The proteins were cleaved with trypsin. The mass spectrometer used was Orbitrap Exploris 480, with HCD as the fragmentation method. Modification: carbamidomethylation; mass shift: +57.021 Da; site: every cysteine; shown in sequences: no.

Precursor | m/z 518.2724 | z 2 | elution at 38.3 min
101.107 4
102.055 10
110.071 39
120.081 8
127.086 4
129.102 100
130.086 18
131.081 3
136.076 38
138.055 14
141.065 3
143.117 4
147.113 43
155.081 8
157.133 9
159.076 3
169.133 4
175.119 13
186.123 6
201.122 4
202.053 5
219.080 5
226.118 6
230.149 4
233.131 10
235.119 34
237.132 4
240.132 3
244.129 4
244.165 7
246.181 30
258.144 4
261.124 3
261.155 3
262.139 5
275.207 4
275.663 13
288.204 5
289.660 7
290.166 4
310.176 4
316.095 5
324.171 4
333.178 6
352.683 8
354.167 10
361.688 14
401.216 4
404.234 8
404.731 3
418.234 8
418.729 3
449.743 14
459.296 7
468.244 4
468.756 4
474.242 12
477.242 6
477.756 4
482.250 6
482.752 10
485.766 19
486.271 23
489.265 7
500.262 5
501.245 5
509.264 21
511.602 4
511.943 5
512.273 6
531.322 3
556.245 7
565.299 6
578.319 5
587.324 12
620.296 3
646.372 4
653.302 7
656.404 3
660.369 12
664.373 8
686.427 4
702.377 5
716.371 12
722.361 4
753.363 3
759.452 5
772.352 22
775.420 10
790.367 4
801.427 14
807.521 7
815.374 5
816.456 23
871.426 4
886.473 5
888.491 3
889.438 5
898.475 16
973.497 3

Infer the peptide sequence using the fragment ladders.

For precursor m/z 518.2724 and charge 2+: neutral mass 1034.530 Da.

The y-ion series, read from the C-terminus, with a start of 19.018 (water plus a proton):
y1 147.113: +128.095 = K
y2 246.181: +99.068 = V
y4 418.234: +172.053 = a gap that could be D + G
y5 565.299: +147.065 = F
y6 664.373: +99.074 = V
y7 801.427: +137.054 = H
y8 898.475: +97.048 = P
Difference between MH+ and the last y ion: 137.06 = H

b series, read from the N-terminus, starting from a proton (1.007):
b2 235.119: +234.112 = a gap that could be A + Y, or F + S, or H + P
b? 790.367: +555.248 = residues not identified by this step
b? 889.438: +99.071 = V
Last b ion to whole peptide (MH+, less water): 128.09 = K

That gives HPHVF[gap 172.053]VK; these steps do not settle the rest.

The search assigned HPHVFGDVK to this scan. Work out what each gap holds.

172.053 = GD (calculated 172.048)
Calculated mass 1034.530 Da; observed 1034.530 Da.

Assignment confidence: 0.99
Explained peaks: 129.102: y1-18; 147.113: y1; 110.071: imm(H); 235.119: b2; 246.181: y2; 772.352: b7-18; 509.264: prec-18^2; 130.086: y1-17; 898.475: y8; 801.427: y7; 449.743: y8^2; 354.167: b3-18; 664.373: y6; 418.234: y4; 120.081: imm(F); 653.302: int(PHVFGD); 565.299: y5; 889.438: b8; 101.107: imm(K); 401.216: y7^2; 790.367: b7; 324.171: y6-17^2; 871.426: b8-18
Probably co-isolated: GLRGGHSGLEINQGR/3 at m/z 517.61, with 175.119: y1; 474.242: y4; 578.319: b6; 587.324: y5; 716.371: y6; 886.473: y8